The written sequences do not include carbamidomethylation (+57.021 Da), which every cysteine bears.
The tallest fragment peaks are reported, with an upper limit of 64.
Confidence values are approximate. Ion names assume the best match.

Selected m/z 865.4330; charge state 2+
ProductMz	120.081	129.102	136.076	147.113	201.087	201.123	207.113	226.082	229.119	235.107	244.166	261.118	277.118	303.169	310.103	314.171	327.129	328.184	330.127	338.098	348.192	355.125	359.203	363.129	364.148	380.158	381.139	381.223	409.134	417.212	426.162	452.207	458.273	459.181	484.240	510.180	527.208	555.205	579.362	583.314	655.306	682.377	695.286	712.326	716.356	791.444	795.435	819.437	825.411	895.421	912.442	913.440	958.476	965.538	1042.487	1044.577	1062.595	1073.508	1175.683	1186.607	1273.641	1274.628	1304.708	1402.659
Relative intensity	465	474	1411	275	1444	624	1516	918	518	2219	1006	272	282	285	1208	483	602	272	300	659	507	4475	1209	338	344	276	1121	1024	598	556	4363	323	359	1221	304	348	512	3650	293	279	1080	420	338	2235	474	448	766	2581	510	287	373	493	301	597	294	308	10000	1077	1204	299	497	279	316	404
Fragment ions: 359.203 (y3 +PSR), 458.273 (y4 +V), 716.356 (y6 +EE), 958.476 (y8 +EI), 1073.508 (y9 +D), 1186.607 (y10 +I), 1273.641 (y11 +S), 1402.659 (y12 +E), 229.119 (b2 +LD), 328.184 (b3 +V), 201.123 (a2)
Putative peptide: LDVESIDEIEEVPSR
Reliability: 85%
PTMs: none
Molecular formula: C73H120N18O30
Calculated mass: 1728.8418 Da
Explained intensity: 10%
Species: Verticillium dahliae

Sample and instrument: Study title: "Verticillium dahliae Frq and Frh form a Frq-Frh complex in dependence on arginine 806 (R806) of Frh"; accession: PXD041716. organism=Verticillium dahliae JR2. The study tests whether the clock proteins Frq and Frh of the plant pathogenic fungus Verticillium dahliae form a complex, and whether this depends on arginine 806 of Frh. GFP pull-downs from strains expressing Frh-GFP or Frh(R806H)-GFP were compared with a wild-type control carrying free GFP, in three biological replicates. The sample: strain: JR2; material: mycelium; medium: simulated xylem medium; time: 2 days; extract: GFP pull-down eluate. Proteins were subjected to digestion with trypsin. Measured on Q Exactive HF. The peak lists were processed by MaxQuant, which moves fragments of known charge to their 1+ m/z.